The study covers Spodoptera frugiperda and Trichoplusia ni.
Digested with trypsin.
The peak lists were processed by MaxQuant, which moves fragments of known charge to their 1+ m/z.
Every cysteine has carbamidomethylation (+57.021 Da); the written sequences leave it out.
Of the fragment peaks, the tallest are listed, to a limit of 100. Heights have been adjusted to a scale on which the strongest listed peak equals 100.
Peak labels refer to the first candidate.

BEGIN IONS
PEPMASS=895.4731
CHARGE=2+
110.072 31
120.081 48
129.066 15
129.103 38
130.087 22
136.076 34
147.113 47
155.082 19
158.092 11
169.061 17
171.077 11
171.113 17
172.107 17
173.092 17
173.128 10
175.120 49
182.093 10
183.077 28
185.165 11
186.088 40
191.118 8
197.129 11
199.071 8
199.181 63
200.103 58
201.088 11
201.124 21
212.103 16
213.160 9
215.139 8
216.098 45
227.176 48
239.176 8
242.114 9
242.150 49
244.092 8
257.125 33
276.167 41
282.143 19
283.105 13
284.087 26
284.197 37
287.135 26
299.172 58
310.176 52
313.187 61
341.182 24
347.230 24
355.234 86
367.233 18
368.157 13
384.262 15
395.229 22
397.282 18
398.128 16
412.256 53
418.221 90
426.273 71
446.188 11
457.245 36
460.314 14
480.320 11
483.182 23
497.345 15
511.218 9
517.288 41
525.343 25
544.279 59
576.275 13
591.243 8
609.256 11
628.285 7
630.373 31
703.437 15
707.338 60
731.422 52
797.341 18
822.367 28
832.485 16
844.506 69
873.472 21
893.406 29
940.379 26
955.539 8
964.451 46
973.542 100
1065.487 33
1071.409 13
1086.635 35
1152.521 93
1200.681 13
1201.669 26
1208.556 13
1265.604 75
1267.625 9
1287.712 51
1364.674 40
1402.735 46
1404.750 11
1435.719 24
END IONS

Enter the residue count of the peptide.
It contains 16 residues.

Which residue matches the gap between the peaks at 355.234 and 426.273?
That is a gap of 71.039, so it matches alanine (A) (residue mass 71.037).

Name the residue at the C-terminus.
Residue: lysine (K).

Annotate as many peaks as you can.
147.113: y1 +K
310.176: y2 +Y
457.245: y3 +F
544.279: y4 +S
707.338: y5 +Y
822.367: y6 +D
893.406: y7 +A
964.451: y8 +A
1065.487: y9 +T
1152.521: y10 +S
1265.604: y11 +I
1364.674: y12 +V
1435.719: y13 +A
227.176: b2 +IL
355.234: b3 +Q
426.273: b4 +A
525.343: b5 +V
129.103: y1-H2O
130.087: y1-NH3
199.181: a2
497.345: a5
284.197: AVI internal
299.172: QAV internal
313.187: LQA internal
412.256: LQAV internal
120.081: immonium F
136.076: immonium Y

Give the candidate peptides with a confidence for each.
1) ILQAVISTAADYSFYK [almost certain, 99%]

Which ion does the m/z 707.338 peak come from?
You are looking at y5 at m/z 707.338, which corresponds to the last 5 residues (YSFYK), charge 1+.

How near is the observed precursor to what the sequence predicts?
From the calculated m/z, 895.4722, an error of +1.0 ppm follows.

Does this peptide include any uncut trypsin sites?
There are none.

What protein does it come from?
Mannosyltransferase (LOC118281962, A0A9R0DL81, Spodoptera frugiperda), residues 94 to 109 (shared; other genes: 1).